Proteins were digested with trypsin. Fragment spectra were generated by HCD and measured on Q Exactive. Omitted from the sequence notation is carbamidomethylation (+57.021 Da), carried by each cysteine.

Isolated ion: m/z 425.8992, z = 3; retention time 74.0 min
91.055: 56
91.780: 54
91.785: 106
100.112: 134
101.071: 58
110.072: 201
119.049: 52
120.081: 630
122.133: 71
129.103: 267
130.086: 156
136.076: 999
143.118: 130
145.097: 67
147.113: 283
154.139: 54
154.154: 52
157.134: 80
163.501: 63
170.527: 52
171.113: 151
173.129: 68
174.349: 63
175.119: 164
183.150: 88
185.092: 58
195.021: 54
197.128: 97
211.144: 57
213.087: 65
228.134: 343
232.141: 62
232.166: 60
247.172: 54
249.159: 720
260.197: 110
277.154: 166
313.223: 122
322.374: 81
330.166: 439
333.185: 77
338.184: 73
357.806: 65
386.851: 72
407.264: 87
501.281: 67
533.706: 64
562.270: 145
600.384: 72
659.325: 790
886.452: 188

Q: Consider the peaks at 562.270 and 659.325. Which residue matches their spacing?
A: The peaks are 97.055 apart, matching proline (P) with residue mass 97.053.

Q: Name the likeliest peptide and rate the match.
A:
  LYLGGLPSHYR, 99%

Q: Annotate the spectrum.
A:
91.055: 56 [?]
91.780: 54 [?]
91.785: 106 [?]
100.112: 134 [?]
101.071: 58 [?]
110.072: 201 [imm. H]
119.049: 52 [?]
120.081: 630 [?]
122.133: 71 [?]
129.103: 267 [?]
130.086: 156 [?]
136.076: 999 [imm. Y]
143.118: 130 [internal-LG-CO]
145.097: 67 [?]
147.113: 283 [?]
154.139: 54 [?]
154.154: 52 [?]
157.134: 80 [?]
163.501: 63 [?]
170.527: 52 [?]
171.113: 151 [internal-LG]
173.129: 68 [?]
174.349: 63 [?]
175.119: 164 [y1]
183.150: 88 [internal-LP-CO]
185.092: 58 [internal-PS]
195.021: 54 [?]
197.128: 97 [?]
211.144: 57 [internal-LP]
213.087: 65 [?]
228.134: 343 [internal-LGG]
232.141: 62 [?]
232.166: 60 [?]
247.172: 54 [?]
249.159: 720 [a2]
260.197: 110 [?]
277.154: 166 [b2]
313.223: 122 [?]
322.374: 81 [?]
330.166: 439 [y5^2]
333.185: 77 [?]
338.184: 73 [y2]
357.806: 65 [?]
386.851: 72 [?]
407.264: 87 [?]
501.281: 67 [?]
533.706: 64 [?]
562.270: 145 [y4]
600.384: 72 [?]
659.325: 790 [y5]
886.452: 188 [y8]